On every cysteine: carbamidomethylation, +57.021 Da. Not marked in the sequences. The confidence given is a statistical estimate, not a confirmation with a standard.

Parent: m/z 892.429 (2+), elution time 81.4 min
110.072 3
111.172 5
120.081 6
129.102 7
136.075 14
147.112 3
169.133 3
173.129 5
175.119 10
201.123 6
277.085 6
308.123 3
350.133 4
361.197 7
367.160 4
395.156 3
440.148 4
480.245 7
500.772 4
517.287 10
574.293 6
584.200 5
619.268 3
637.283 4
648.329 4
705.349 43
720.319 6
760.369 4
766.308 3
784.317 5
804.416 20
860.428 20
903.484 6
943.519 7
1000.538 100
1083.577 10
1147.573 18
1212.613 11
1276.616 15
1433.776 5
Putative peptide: LSSGYEM[Oxidation]PVVGMGVWR (confident)
Matched intensity: 86% | Bond coverage: 11 of 15 | From protein: NADP-dependent oxidoreductase domain-containing protein (AXG93_369s1180, A0A176VSL3) | Residues: 8-23 | Organism: Marchantia polymorpha | Measured neutral mass: 1782.843 Da | Stretches of unproven order: L1-S2, S3-Y5, G13-V14
Fragment matches: {"175.119": "y1 +R", "361.197": "y2 +W", "517.287": "y4 +GV", "648.329": "y5 +M", "705.349": "y6 +G", "804.416": "y7 +V", "903.484": "y8 +V", "1000.538": "y9 +P", "500.772": "y9 2+", "1147.573": "y10 +M[Oxidation]", "574.293": "y10 2+", "1276.616": "y11 +E", "201.123": "b2 +LS", "637.283": "b6", "784.317": "b7 +M[Oxidation]", "1083.577": "y10-CH4SO", "1212.613": "y11-CH4SO", "619.268": "b6-H2O", "720.319": "b7-CH4SO", "766.308": "b7-H2O", "173.129": "a2", "860.428": "parent-CH4SO 2+", "277.085": "int EM[Oxidation]", "308.123": "int SGY", "350.133": "int GYE", "395.156": "int SSGY", "440.148": "int YEM[Oxidation]", "136.075": "imm(Y)"}

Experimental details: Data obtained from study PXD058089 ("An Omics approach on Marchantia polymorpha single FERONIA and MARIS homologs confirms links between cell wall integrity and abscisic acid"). Species sampled: Marchantia polymorpha. The sample: run type: fraction series; material: thallus with rhizoids; pooled conditions: Tak-1, Tak-2, Mpfer-1, Mpmri-1; extract: strong cation exchange fractionation; fraction: SCX fraction 8. Protease for the digest: trypsin. Instrument = Q Exactive Plus; fragmentation = HCD.